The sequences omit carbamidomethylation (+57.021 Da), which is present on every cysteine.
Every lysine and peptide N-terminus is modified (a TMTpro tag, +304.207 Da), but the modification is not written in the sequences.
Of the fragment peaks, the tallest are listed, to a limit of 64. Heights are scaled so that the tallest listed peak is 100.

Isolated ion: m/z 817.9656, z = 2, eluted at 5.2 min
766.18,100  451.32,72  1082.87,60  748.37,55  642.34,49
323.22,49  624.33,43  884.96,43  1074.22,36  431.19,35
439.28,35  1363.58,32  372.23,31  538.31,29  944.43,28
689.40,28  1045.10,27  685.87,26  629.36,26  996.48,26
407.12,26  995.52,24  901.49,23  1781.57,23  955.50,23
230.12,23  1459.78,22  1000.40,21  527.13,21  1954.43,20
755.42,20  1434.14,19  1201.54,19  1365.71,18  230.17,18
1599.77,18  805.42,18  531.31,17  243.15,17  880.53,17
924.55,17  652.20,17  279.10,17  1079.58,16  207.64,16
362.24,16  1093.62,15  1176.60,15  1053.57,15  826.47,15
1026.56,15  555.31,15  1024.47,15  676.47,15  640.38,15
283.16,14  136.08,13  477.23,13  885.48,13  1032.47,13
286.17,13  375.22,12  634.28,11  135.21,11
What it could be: {"YSSLAEAASK": 0.99}
Mods: only the fixed ones | Theoretical neutral mass: 1633.9172 Da | Intensity explained: 17% | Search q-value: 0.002 | Taxon: Homo sapiens
What each peak is: immonium Y 136.08, y_1 451.32, b_2 555.31, b_3-H2O 624.33, b_3 642.34, b_4 755.42, b_5 826.47, b_6 955.50, b_8-H2O 1079.58

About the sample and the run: Origin (species): Homo sapiens. Urea lysis, LysC/trypsin digestion, HLB desalting, TMT labelling with a pooled internal standard per batch, high-pH reversed-phase offline fractionation, nano C18 180-min gradient, data-dependent HCD MS/MS on Orbitrap Astral. Sample details: run type: fraction series; material: spinal cord tissue; extract: high-pH reversed-phase peptide fraction; fraction: 06. Digest: trypsin. Peptides were fragmented with HCD and the spectra were recorded on Orbitrap Astral.